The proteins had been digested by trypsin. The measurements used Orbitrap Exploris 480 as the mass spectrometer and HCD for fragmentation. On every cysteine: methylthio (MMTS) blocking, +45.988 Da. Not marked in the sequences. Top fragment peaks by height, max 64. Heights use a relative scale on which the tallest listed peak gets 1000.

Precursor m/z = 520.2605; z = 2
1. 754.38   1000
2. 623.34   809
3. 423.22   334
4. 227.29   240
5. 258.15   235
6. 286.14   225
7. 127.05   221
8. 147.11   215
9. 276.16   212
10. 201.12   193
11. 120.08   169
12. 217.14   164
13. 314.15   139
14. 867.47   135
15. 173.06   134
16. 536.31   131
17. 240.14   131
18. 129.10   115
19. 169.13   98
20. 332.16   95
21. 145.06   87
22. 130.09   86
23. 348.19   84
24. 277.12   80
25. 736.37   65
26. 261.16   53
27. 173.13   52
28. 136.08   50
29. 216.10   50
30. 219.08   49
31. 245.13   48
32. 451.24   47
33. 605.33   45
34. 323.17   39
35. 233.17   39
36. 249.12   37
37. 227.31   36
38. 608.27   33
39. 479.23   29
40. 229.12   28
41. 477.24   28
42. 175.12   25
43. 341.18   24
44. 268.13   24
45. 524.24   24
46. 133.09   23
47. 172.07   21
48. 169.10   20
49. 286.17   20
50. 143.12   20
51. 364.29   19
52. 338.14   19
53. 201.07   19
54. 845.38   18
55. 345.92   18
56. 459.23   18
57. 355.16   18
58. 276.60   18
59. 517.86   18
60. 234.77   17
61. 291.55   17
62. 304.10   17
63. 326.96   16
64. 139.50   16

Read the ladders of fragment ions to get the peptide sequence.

The precursor sits at m/z 520.2605 with charge 2+, so the neutral mass is 1038.506 Da.

y series, C-terminal end first, starting from the mass of water plus a proton (19.018):
y1 147.11: +128.09 = K
y2 276.16: +129.05 = E
y3 423.22: +147.06 = F
y4 536.31: +113.09 = L/I
y5 623.34: +87.03 = S
y6 754.38: +131.04 = M
y7 867.47: +113.09 = L/I
From the last y ion to the whole peptide (MH+): 172.04 = possibly D + G

Series: b; read from: N-terminus; start: a proton (1.007):
b2 173.06: +172.05 = possibly D + G
b3 286.14: +113.08 = L/I

Reading, N- to C-terminus: [172.05]LMSLFEK (unresolved stretches are given as masses). Mass does not tell L from I, so L stands for either.

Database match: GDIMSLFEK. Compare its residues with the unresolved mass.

172.05 = GD (calculated 172.048)
Peptide mass: 1038.506 Da (calculated).

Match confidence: 99%
Fragment matches: y_1 147.11, y_2 276.16, y_3 423.22, y_4 536.31, y_5 623.34, y_6 754.38, y_7 867.47, b_2 173.06, b_3 286.14, y_1-H2O 129.10, y_1-NH3 130.09, y_5-H2O 605.33, y_6-H2O 736.37, b_3-H2O 268.13, a_2 145.06, a_3 258.15, internal-SL-CO 173.13, internal-MS-H2O 201.07, internal-SL 201.12, internal-IM-CO 217.14, internal-MS 219.08, internal-DI 229.12, internal-LF-CO 233.17, internal-IM 245.13, internal-FE-CO 249.12, internal-LF 261.16, internal-FE 277.12, internal-IMS-H2O 314.15, internal-IMS 332.16, internal-SLF 348.19, internal-SLFE 477.24, internal-MSLF 479.23, F immonium 120.08